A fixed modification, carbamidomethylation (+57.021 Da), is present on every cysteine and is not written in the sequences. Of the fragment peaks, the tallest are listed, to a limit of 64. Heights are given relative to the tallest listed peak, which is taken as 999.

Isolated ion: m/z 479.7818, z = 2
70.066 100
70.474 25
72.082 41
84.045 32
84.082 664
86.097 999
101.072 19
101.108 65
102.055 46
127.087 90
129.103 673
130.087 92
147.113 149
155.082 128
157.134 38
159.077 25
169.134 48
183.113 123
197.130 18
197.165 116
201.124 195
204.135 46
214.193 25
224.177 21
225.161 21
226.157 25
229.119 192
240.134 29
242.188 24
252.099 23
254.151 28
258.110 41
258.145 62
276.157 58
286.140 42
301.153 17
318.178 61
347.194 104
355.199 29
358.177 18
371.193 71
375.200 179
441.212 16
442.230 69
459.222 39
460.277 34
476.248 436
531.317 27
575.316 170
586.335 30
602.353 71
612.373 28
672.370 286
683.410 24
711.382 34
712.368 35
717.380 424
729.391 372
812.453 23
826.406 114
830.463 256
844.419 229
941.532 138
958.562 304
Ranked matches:
1. KIDAALAEK (99%)
Mods: none
Calculated mass: 957.5495 Da
Precursor mass error: -0.5 ppm
Explained intensity: 54%
Organism: Enterobacter cloacae
Measured neutral mass: 957.549 Da
Peak annotations:
86.097  imm L/I
129.103  y1-18
84.082  imm K-17
717.380  y7
958.562  precursor
830.463  y8
147.113  y1
347.194  y3
130.087  y1-17
371.193  int(IDAA)
602.353  y6
101.108  a1
258.145  y2-18
276.157  y2
102.055  imm E
258.110  int(DAA)
460.277  y4
84.045  imm E-18
612.373  b6
531.317  y5
214.193  a2
683.410  b7
242.188  b2
812.453  b8
225.161  b2-17
224.177  b2-18

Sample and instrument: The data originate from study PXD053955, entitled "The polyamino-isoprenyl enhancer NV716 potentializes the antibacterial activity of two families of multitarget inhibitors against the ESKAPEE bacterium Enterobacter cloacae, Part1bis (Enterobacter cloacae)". The sample was obtained from Enterobacter cloacae. Sample conditions: strain: ATCC 23355; material: cell lysate; extract: streptavidin enrichment of click-labelled proteins. The digestion used trypsin. The instrument was Q Exactive Plus. These are deconvoluted peaks, so an ion of higher charge, the precursor included, can appear at its 1+ m/z.